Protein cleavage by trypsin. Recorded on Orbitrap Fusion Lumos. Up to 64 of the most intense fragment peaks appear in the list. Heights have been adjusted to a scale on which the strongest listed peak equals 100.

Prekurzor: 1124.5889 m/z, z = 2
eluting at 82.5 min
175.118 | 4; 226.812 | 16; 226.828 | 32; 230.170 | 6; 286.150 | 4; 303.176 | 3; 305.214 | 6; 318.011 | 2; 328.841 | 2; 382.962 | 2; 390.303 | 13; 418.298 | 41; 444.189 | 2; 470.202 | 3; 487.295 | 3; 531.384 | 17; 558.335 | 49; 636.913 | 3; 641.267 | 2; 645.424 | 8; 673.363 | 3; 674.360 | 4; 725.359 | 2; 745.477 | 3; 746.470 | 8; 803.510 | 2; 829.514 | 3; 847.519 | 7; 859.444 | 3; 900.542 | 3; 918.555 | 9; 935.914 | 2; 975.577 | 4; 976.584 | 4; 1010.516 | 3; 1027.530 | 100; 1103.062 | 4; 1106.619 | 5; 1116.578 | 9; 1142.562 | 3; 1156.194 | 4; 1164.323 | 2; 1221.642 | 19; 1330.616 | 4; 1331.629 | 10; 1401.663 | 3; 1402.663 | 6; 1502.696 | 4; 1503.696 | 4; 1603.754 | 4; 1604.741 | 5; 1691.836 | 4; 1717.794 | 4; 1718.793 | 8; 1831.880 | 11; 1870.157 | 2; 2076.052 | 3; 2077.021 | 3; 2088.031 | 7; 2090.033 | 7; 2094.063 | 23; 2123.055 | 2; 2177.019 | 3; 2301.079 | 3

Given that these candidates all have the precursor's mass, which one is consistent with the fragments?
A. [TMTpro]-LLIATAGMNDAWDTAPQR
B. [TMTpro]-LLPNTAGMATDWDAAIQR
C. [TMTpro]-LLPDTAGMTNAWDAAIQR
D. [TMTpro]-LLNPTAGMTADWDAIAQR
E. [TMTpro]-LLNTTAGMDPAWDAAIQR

[TMTpro]-LLNTTAGMDPAWDAAIQR, listed as E.

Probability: 99%
What each peak is: {"175.118": "y1 +R", "303.176": "y2 +Q", "487.295": "y4 +AI", "558.335": "y5 +A", "673.363": "y6 +D", "859.444": "y7 +W", "1027.530": "y9 +PA", "1142.562": "y10 +D", "1330.616": "y12 +GM", "1401.663": "y13 +A", "1502.696": "y14 +T", "1603.754": "y15 +T", "1717.794": "y16 +N", "418.298": "b1 +[TMTpro]-L", "531.384": "b2 +L", "645.424": "b3 +N", "746.470": "b4 +T", "847.519": "b5 +T", "918.555": "b6 +A", "975.577": "b7 +G", "1106.619": "b8 +M", "1221.642": "b9 +D", "286.150": "y2-NH3", "829.514": "b5-H2O", "900.542": "b6-H2O", "390.303": "a1", "444.189": "AWDA internal", "470.202": "DPAW internal", "305.214": "cleaved tag", "976.584": "b7 M+1", "1503.696": "y14 M+1"}